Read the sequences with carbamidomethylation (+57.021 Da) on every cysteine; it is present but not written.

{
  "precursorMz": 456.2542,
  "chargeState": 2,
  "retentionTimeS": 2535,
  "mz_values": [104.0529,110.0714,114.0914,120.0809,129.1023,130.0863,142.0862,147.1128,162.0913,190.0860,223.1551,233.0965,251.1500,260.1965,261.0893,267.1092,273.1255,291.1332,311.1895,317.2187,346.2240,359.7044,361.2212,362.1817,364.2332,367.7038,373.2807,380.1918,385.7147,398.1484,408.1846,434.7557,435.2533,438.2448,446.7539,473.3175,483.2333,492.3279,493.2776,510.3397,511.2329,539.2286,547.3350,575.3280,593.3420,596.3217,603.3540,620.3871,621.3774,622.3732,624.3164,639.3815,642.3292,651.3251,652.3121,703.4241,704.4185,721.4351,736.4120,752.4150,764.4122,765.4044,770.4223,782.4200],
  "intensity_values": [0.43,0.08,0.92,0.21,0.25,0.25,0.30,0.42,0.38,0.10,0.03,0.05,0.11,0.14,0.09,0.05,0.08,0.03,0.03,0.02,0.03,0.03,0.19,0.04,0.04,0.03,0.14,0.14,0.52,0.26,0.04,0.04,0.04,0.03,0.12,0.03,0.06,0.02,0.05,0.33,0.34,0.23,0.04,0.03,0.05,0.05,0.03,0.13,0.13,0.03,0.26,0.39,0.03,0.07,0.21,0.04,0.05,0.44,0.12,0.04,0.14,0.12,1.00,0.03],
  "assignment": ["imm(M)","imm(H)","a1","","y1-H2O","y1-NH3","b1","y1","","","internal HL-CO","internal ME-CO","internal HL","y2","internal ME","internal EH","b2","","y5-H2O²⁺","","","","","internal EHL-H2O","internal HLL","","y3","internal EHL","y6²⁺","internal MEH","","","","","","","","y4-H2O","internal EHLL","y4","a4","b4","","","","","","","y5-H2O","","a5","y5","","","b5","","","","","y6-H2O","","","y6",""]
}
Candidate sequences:
1. (ac)-VMEHLLK 85%
Mods: acetylation on the N-terminus
Elemental formula: C41H70N10O11S
Theoretical neutral mass: 910.4946 Da
Share of listed intensity explained: 73%
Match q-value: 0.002
Observed mass: 910.494 Da
Residues the ladder does not order: none

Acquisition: Sample details: run type: standard; material: synthetic tryptic peptide pool. Fragment spectra were generated by HCD and measured on Orbitrap Fusion ETD. Origin: chemical peptide synthesis.